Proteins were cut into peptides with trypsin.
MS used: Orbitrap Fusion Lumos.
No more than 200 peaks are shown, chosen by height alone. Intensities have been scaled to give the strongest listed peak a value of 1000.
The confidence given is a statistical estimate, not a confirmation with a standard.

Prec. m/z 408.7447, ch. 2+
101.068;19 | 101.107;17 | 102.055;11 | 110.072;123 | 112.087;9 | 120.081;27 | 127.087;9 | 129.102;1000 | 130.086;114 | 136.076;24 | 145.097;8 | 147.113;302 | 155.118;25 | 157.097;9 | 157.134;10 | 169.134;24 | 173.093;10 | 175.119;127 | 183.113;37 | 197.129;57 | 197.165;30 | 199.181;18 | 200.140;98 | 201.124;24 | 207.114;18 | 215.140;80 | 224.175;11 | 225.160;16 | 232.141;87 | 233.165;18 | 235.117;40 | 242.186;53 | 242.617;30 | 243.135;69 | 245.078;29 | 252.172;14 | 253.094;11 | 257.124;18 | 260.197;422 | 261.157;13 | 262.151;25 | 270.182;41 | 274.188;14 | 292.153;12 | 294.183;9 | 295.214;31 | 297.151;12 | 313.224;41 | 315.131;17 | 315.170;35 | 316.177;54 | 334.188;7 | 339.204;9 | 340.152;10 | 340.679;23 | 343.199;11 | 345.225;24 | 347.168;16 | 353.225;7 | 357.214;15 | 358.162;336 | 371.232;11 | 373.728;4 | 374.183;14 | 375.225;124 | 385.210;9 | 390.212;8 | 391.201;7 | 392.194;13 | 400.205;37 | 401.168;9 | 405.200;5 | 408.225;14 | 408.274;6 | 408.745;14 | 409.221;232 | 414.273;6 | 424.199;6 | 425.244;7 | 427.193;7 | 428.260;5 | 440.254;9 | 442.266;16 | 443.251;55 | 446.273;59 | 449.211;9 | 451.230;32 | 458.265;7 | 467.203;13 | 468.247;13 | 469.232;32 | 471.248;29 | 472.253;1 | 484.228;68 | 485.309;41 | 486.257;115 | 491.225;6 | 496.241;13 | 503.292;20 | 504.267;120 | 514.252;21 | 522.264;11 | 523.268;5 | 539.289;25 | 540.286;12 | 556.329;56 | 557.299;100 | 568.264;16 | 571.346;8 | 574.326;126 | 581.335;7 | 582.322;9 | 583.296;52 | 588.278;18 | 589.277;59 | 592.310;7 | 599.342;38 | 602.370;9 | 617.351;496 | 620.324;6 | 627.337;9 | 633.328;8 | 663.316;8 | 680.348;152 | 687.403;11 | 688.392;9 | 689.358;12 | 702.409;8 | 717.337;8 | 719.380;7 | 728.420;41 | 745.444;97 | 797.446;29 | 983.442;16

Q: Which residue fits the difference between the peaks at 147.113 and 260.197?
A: A residue mass of 113.084, that of leucine or isoleucine (L/I), matches the observed gap of 113.084.

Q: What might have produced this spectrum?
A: AKLEDLK
Estimated confidence: firm

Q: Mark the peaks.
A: y1 = 147.113, y2 = 260.197, y3 = 375.225, y4 = 504.267, y5 = 617.351, y6 = 745.444, b2 = 200.140, b3 = 313.224, b4 = 442.266, b5 = 557.299, y1-H2O = 129.102, y1-NH3 = 130.086, y2-H2O = 242.186, y3-H2O = 357.214, y4-H2O = 486.257, y5-H2O = 599.342, y6-NH3 = 728.420, b2-NH3 = 183.113, b3-H2O = 295.214, b4-NH3 = 425.244, b5-H2O = 539.289, a4 = 414.273, parent++ = 408.745, internal LED-H2O = 340.152, internal LED = 358.162, internal KLE = 371.232, internal LEDL = 471.248, K immonium = 101.107, E immonium = 102.055, internal LEDL isotope = 472.253

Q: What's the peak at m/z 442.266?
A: The identity of the m/z 442.266 peak is b4: the first 4 residues (AKLE), charge 1+.

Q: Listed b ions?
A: b2, b3, b4 and b5.